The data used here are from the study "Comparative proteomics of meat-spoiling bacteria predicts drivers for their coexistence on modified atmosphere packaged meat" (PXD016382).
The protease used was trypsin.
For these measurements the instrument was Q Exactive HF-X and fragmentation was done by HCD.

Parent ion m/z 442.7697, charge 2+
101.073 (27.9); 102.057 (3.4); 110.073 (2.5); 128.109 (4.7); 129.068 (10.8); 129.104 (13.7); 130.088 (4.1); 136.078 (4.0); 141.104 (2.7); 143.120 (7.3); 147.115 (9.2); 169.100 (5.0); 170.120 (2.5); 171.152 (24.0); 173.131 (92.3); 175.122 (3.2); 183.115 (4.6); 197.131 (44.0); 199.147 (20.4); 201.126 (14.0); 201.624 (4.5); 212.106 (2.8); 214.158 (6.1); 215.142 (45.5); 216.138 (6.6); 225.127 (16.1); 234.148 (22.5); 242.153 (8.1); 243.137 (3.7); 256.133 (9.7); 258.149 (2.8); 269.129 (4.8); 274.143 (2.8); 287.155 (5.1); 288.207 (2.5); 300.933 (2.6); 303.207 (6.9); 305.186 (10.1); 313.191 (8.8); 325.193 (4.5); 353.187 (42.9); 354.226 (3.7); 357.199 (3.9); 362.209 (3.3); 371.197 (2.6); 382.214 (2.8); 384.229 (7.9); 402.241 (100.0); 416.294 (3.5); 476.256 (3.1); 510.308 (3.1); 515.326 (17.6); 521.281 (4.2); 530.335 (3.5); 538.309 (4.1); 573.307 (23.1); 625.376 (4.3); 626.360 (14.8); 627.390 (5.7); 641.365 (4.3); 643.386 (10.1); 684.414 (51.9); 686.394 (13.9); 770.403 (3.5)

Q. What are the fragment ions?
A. a2 173.13, y7 684.41, b2 201.13, y1-H2O 129.10, y1 147.12, int NIGV 384.23, y3 303.21, y6 627.39, int GPN 269.13, b2-H2O 183.12, int PNI 325.19, y1-NH3 130.09, y5 530.34, y4 416.29, b3 258.15, int GPNI 382.21

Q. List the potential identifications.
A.
* TVGPNIGVK: 99%
Likely co-fragmented peptide: EIQIPASK (2+, m/z 443.26): y2 234.15, b2 243.14, y3 305.19, b3 371.20, y4 402.24, y5 515.33, y6 643.39